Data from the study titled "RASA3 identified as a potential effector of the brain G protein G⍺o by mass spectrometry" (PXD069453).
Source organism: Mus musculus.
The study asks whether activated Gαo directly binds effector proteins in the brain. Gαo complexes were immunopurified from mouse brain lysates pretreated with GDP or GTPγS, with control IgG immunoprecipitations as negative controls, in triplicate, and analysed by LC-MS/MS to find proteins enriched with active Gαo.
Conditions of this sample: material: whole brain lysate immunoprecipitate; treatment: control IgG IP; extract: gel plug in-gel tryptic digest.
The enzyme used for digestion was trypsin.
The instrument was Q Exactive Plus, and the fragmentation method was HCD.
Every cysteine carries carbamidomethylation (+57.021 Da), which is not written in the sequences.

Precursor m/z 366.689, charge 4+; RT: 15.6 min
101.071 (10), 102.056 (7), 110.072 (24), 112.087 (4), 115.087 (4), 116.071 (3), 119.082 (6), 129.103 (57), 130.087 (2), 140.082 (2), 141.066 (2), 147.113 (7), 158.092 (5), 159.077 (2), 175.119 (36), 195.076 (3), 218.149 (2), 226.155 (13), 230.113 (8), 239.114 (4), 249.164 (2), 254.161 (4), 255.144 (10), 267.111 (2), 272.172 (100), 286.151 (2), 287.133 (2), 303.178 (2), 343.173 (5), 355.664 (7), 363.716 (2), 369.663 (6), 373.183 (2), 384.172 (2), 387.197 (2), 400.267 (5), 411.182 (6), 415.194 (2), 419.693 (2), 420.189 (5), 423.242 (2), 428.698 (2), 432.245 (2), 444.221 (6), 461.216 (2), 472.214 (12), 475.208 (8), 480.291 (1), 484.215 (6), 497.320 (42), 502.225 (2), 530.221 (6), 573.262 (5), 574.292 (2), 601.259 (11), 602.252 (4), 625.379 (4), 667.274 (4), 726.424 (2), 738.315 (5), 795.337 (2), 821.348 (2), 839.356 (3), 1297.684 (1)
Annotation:
175.119	y1 +R
272.172	y2 +P
400.267	y3 +K
497.320	y4 +P
249.164	y4(2+)
625.379	y5 +Q
726.424	y6 +T
363.716	y6(2+)
432.245	y7(2+) +H
343.173	b3 +ADR
472.214	b4 +E
601.259	b5 +E
738.315	b6 +H
369.663	b6(2+)
839.356	b7 +T
420.189	b7(2+)
484.215	b8(2+) +Q
158.092	y1-NH3
254.161	y2-H2O
255.144	y2-NH3
480.291	y4-NH3
423.242	y7-H2O(2+)
821.348	b7-H2O
411.182	b7-H2O(2+)
475.208	b8-H2O(2+)
159.077	a2
444.221	a4
573.262	a5
226.155	internal-PK
230.113	internal-TQ
239.114	internal-HT
267.111	internal-EH
286.151	internal-RE
415.194	internal-REE
530.221	internal-DREE
101.071	Q immonium
102.056	E immonium
110.072	H immonium
112.087	R-NH3 immonium
Suggested sequence: ADREEHTQPKPR
Certainty: 99%
Elemental formula: C60H98N22O21; Theoretical neutral mass: 1462.7277 Da; Explained intensity: 75%; Cleavages seen: 9 of 11; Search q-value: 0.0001; Source protein: LIM domain and actin-binding protein 1 (Lima1, Q9ERG0); Location: 118-129; Protein's organism: Mus musculus; Precursor neutral mass: 1462.727 Da